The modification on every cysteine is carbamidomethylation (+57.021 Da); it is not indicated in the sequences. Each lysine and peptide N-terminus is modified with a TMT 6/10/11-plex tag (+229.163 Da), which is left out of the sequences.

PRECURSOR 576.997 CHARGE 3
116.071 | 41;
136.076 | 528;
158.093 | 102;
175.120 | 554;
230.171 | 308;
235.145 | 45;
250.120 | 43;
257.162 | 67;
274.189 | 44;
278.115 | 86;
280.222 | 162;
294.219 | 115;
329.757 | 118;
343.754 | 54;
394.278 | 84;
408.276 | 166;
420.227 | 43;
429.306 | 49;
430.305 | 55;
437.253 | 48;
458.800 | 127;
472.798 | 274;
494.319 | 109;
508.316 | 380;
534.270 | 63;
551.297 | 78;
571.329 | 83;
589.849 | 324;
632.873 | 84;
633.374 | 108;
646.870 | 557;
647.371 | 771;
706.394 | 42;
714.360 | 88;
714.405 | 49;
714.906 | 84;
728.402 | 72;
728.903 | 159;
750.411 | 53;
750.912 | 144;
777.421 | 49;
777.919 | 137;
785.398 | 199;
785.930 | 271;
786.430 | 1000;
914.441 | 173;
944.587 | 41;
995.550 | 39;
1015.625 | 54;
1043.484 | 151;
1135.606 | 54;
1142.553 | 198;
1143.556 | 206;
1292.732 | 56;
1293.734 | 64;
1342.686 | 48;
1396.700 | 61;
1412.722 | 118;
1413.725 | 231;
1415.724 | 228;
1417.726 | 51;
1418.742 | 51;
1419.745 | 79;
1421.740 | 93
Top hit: KVEEAYNYVR - very high
Modified residues: only the fixed ones | Elemental formula: C73[13C]8H127N17[15N]2O22 | Theoretical neutral mass: 1727.9612 Da | Protein match: Small ribosomal subunit protein uS2 (rpsB, B8FRG5) | Residues: 49-58 | Protein's organism: Desulfitobacterium hafniense
Peaks accounted for: {"647.371": "b7 2+ isotope", "646.870": "b7 2+", "175.120": "y1", "136.076": "imm. Y", "508.316": "b5 2+", "589.849": "b6 2+", "230.171": "whole tag", "472.798": "b4 2+", "1143.556": "y9 isotope", "785.398": "y6", "1142.553": "y9", "914.441": "y7", "408.276": "b3 2+", "1043.484": "y8", "294.219": "b1 2+", "158.093": "y1-NH3", "714.360": "y5", "278.115": "int. YN", "551.297": "y4", "728.402": "b8 2+", "257.162": "y2-NH3", "1293.734": "b7 isotope", "534.270": "y4-NH3", "1292.732": "b7", "1015.625": "b5", "343.754": "b2 2+", "437.253": "y3", "274.189": "y2", "250.120": "int. YN-CO", "420.227": "y3-NH3", "944.587": "b4"}

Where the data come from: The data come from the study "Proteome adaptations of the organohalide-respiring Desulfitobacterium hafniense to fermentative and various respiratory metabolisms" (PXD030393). In terms of species, the sample is from Desulfitobacterium hafniense DCB-2. Sample conditions: strain: DCB-2; material: cells; extract: OFF-Gel peptide fraction; fraction: 04. For digestion, trypsin was used. The peptide ions were fragmented by HCD; the mass spectrometer was Orbitrap Fusion Lumos.